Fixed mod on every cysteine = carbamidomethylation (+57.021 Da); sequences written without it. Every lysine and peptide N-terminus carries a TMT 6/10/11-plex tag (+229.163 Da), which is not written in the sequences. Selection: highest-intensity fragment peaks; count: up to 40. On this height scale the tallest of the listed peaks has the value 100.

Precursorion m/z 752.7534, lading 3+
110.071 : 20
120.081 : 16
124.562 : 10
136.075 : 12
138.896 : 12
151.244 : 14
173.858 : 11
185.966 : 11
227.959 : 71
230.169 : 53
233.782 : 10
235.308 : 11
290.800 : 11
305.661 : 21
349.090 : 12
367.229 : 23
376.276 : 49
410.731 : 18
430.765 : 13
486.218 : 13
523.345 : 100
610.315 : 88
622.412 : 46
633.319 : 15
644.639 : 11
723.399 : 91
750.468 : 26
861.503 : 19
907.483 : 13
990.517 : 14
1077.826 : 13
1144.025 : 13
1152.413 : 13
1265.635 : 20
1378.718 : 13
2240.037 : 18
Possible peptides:
1. HQDLPSTAEGLQQVFK, near certain, 99%
Modifications: only the fixed ones; Monoisotopic mass: 2255.2316 Da; Bond coverage: 11 of 15; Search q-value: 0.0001; Organism: Drosophila melanogaster; Neutral mass: 2255.238 Da; Order not shown by the fragments: Q2-D3, T7-G10
Assignments: y2 = 523.345 | b4 = 723.399 | b3 = 610.315 | cleaved tag = 230.169 | y1 = 376.276 | y3 = 622.412 | y4 = 750.468 | b1 = 367.229 | b3^2+ = 305.661 | H immonium = 110.071 | b10 = 1265.635 | y5-17 = 861.503 | b5^2+ = 410.731 | F immonium = 120.081 | b10^2+ = 633.319 | b7-18 = 990.517 | b11 = 1378.718 | b6 = 907.483 | internal-PSTAE = 486.218

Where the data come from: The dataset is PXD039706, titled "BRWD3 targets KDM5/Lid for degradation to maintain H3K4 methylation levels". The sample analysed here came from Drosophila melanogaster. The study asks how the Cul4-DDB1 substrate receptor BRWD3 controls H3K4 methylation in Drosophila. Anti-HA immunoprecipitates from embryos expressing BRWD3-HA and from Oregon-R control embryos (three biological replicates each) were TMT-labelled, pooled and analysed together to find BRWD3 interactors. The sample: material: embryos; time: 18-24 h after egg laying; extract: anti-HA immunoprecipitation; mixed conditions: BRWD3-HA IP and Oregon-R control IP, 3 replicates each. Cleaved with trypsin. The instrument in this experiment was Orbitrap Fusion; ions were fragmented by HCD.